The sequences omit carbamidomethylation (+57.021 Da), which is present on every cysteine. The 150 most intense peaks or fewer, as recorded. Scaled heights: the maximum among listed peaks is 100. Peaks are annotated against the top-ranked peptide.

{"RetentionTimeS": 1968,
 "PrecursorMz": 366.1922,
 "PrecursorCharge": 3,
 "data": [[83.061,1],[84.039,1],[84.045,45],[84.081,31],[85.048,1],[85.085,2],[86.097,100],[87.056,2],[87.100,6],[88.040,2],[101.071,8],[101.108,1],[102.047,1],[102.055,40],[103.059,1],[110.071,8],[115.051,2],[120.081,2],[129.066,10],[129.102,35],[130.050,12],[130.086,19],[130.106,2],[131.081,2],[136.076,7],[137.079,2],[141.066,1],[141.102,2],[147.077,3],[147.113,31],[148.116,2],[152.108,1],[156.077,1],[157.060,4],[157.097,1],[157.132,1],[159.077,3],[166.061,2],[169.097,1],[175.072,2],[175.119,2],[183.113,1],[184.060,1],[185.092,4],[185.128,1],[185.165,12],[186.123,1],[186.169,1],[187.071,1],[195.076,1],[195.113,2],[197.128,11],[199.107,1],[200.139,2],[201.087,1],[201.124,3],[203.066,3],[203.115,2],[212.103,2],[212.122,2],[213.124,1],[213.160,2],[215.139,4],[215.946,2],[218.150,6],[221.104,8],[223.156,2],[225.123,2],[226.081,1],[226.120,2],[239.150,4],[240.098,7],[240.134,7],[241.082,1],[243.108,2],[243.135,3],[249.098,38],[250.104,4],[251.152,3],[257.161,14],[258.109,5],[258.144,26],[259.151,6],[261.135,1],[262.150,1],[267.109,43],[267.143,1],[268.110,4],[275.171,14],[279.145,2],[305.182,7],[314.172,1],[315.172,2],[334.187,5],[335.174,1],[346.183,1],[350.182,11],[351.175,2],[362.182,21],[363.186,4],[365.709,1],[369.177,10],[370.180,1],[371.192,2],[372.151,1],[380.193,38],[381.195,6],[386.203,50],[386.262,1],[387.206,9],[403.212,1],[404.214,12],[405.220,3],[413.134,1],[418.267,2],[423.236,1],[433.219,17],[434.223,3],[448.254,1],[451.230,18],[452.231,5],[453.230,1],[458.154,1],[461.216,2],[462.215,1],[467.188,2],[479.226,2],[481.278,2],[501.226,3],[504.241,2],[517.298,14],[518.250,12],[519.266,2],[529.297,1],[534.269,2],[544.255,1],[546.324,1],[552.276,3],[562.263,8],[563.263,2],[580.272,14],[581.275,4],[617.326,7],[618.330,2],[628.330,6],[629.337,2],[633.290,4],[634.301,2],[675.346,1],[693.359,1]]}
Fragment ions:
  147.113 y1 +K
  275.171 y2 +Q
  404.214 y3 +E
  517.298 y4 +L
  259.151 y4²⁺
  267.109 b2 +EH
  380.193 b3 +I
  451.230 b4 +A
  226.120 b4²⁺
  580.272 b5 +E
  693.359 b6 +L
  129.102 y1-H2O
  130.086 y1-NH3
  257.161 y2-H2O
  258.144 y2-NH3
  386.203 y3-H2O
  628.330 y5-H2O
  249.098 b2-H2O
  362.182 b3-H2O
  433.219 b4-H2O
  562.263 b5-H2O
  675.346 b6-H2O
  102.055 a1
  423.236 a4
  552.276 a5
  157.132 internal IA-CO
  185.128 internal IA
  201.087 internal AE
  215.139 internal EL-CO
  223.156 internal HI-CO
  225.123 internal EL-H2O
  240.098 internal EQ-H2O
  243.135 internal EL
  251.152 internal HI
  258.109 internal EQ
  314.172 internal IAE
  371.192 internal LEQ
  84.045 E-H2O immonium
  84.081 K-NH3 immonium
  86.097 L/I immonium
  101.071 Q immonium
  101.108 K immonium
  110.071 H immonium
  85.048 E-H2O immonium 13C
  85.085 K-NH3 immonium 13C
  87.100 L/I immonium 13C
  103.059 a1 13C
  130.106 y1-H2O 13C
  148.116 y1 13C
  268.110 b2 13C
  363.186 b3-H2O 13C
  381.195 b3 13C
  387.206 y3-H2O 13C
  405.220 y3 13C
  434.223 b4-H2O 13C
  452.231 b4 13C
  563.263 b5-H2O 13C
  581.275 b5 13C
  629.337 y5-H2O 13C
Candidate: EHIAELEQK 99%
Modified residues: none; Molecular formula: C47H77N13O17; Calculated monoisotopic mass: 1095.5560 Da; Error: -1.2 ppm; Explained intensity: 74%; Cleavages seen: 7 of 8; Protein match: Putative lipoprotein (PBR_1499, D8DTR5); Location: 104-112; Order not shown by the fragments: E1-H2

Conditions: Sample from Segatella baroniae B14. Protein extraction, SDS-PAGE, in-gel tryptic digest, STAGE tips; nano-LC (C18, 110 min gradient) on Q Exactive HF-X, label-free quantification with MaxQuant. Sample conditions: strain: B14; material: cells; medium: M2-B. Protein cleavage by trypsin. Precursor fragmentation: HCD.